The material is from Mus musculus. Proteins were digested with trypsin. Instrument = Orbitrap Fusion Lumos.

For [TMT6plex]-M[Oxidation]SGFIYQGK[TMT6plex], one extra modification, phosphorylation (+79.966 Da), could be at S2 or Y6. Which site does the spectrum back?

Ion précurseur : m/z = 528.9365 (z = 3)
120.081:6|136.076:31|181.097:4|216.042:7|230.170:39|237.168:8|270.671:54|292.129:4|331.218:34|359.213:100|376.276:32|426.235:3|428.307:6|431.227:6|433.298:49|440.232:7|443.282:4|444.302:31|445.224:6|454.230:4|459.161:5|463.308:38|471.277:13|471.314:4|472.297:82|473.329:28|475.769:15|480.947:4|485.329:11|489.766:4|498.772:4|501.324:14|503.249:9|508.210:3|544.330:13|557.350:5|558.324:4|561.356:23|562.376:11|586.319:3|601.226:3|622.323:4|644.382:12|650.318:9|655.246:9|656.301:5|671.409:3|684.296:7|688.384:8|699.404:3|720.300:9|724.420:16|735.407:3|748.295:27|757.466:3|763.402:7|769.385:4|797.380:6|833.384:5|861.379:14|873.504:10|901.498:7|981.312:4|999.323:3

Fits S2, not Y6: y4 at 724.420, b4 at 748.295 and b5 at 861.379. The site is S2: [TMT6plex]-M[Oxidation]S[Phospho]GFIYQGK[TMT6plex].

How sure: 99%
What each peak is: 376.276: y1; 433.298: y2; 561.356: y3; 724.420: y4; 601.226: b3; 748.295: b4; 861.379: b5; 544.330: y3-NH3; 503.249: b3-H3PO4; 650.318: b4-H3PO4; 684.296: b4-CH4SO; 763.402: b5-H3PO4; 797.380: b5-CH4SO; 720.300: a4; 833.384: a5; 120.081: Imm-F; 136.076: Imm-Y; 230.170: cleaved tag